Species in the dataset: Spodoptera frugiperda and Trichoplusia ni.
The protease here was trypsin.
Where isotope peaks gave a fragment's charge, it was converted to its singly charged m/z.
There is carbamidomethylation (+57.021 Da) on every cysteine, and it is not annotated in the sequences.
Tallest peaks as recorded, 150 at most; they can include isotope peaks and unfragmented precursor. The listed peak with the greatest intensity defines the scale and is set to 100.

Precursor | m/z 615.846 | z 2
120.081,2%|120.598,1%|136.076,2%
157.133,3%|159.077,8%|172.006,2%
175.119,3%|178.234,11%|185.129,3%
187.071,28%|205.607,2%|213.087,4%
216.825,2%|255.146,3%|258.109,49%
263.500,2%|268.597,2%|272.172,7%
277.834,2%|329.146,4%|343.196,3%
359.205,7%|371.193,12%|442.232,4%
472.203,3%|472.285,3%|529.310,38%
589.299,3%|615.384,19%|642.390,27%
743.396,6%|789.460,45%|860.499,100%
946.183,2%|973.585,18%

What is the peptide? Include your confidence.
DAAIAFLGLSPR - firm

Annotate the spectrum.
immonium F 120.081, internal AI-CO 157.133, a2+ 159.077, y1+ 175.119, internal AI 185.129, b2+ 187.071, y2-NH3+ 255.146, b3+ 258.109, y2+ 272.172, a4+ 343.196, y3+ 359.205, b4+ 371.193, b5+ 442.232, y4+ 472.285, y5+ 529.310, b6+ 589.299, y6+ 642.390, y7+ 789.460, y8+ 860.499, y9+ 973.585

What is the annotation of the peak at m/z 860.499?
m/z 860.499 = y8+; the last 8 residues (AFLGLSPR), charge 1+.

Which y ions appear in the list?
y1, y2, y3, y4, y5, y6, y7, y8 and y9.

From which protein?
FHIP family protein GF15501 isoform X1 (LOC118277833, A0A9R0F213, Spodoptera frugiperda), residues 441 to 452; number of other genes with the same peptide: 2.